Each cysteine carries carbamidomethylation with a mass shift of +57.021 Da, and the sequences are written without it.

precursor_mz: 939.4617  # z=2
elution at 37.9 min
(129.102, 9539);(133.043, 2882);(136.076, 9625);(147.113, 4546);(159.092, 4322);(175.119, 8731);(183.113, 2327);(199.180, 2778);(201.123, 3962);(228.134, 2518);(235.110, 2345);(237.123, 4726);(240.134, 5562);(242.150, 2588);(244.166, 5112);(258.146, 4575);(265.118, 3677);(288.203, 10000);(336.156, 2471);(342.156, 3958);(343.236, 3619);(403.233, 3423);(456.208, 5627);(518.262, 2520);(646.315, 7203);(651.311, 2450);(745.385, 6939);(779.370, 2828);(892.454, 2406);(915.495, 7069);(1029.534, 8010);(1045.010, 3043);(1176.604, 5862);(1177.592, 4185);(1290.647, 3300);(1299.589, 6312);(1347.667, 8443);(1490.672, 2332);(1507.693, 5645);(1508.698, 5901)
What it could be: {"LSGLCGNFNGLVQDDLR": "99%"}
PTMs: only the fixed ones | Elemental formula: C79H128N24O27S | Error: -0.7 ppm | Matched intensity: 55% | Backbone bonds with an ion: 14 of 16 | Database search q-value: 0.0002 | Residues the ladder does not order: L1-S2, G10-L11
What each peak is: y1 = 175.119, y2 = 288.203, y3 = 403.233, y4 = 518.262, y5 = 646.315, y6 = 745.385, y8 = 915.495, y9 = 1029.534, y10 = 1176.604, y11 = 1290.647, y12 = 1347.667, y13 = 1507.693, b2 = 201.123, b3 = 258.146, y13-NH3 = 1490.672, b2-H2O = 183.113, b3-H2O = 240.134, internal-VQ = 228.134, imm(C(cam)) = 133.043, y13 isotope = 1508.698

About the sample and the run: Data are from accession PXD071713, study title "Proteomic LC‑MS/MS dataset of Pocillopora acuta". Species: Pocillopora acuta. Recorded for this sample: material: whole larvae (pool of 10); time: stage 4 settler. Digestion enzyme: trypsin. Run on Q Exactive HF, fragmented with HCD.